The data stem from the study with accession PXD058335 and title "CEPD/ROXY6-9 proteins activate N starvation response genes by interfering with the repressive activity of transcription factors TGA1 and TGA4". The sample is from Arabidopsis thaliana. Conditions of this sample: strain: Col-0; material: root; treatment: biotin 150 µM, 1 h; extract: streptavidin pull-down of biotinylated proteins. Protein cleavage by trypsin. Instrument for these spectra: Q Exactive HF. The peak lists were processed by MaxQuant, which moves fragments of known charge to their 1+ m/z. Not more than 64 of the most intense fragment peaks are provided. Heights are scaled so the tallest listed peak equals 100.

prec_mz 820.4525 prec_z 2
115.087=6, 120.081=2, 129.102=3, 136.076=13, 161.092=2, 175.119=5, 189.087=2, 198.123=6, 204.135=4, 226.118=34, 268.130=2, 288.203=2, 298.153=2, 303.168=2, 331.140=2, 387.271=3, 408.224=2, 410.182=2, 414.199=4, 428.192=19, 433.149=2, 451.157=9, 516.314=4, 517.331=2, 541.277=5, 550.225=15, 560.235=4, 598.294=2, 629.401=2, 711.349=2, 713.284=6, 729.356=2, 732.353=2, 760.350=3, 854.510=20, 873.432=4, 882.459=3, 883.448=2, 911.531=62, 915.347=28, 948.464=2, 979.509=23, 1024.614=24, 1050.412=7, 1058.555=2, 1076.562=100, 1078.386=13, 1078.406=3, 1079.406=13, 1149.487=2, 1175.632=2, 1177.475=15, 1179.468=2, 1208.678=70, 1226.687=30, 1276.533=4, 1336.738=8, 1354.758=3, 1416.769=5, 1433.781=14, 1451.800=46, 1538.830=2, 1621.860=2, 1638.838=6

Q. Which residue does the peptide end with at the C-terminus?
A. Arginine, R.

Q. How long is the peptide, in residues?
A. Residues: 14.

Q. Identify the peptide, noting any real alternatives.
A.
* TSPQW[+15.9949]LGPQIEVIR [highly likely]

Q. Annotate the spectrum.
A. 161.092 (a(2)) | 175.119 (y(1)) | 189.087 (b(2)) | 198.123 (internal PQ-28) | 226.118 (internal PQ) | 268.130 (b(3)-18) | 288.203 (y(2)) | 331.140 (internal QW[+15.9949]) | 387.271 (y(3)) | 414.199 (b(4)) | 428.192 (internal PQW[+15.9949]) | 516.314 (y(4)) | 541.277 (internal PQW[+15.9949]L) | 629.401 (y(5)) | 711.349 (b(6)-18) | 729.356 (b(6)) | 854.510 (y(7)) | 911.531 (y(8)) | 1024.614 (y(9)) | 1208.678 (y(10)-18) | 1226.687 (y(10)) | 1336.738 (y(11)-18) | 1354.758 (y(11)) | 1433.781 (y(12)-18) | 1451.800 (y(12)) | 1538.830 (y(13))

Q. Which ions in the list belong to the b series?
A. b2, b4 and b6.

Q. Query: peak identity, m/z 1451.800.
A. m/z 1451.800 is labelled y(12), which refers to the last 12 residues (PQWLGPQIEVIR), charge 1+.

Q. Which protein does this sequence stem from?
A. Phenylalanine ammonia-lyase 4 (PAL4, Q9SS45), residues 346 to 359; it is shared, with other genes numbering 9.